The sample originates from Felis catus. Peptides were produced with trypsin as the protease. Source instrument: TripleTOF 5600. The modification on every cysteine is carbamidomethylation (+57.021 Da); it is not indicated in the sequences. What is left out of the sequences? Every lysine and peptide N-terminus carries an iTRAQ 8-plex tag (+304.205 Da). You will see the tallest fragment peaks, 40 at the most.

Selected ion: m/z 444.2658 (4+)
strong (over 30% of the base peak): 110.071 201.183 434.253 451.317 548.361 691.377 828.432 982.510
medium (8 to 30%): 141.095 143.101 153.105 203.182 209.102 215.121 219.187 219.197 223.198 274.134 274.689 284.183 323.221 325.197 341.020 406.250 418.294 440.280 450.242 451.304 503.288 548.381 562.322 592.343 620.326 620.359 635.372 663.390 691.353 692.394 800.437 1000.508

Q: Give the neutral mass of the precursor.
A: Multiplying (m/z − 1.00728) by 4 gives a neutral mass of 1773.034 Da.

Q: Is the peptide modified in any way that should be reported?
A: Negative.

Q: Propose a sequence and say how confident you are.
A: EWAHATIIPK
How sure: 0.99

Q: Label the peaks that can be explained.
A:
* 110.071 = imm. H
* 209.102 = int AH
* 274.689 = y2^2
* 434.253 = b1
* 450.242 = b5^2
* 451.317 = y1
* 548.381 = y2
* 592.343 = a2
* 620.326 = b2
* 691.377 = b3
* 800.437 = a4
* 828.432 = b4
* 982.510 = b6-18
* 1000.508 = b6

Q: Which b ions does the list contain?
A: b1, b2, b3, b4, b5 and b6.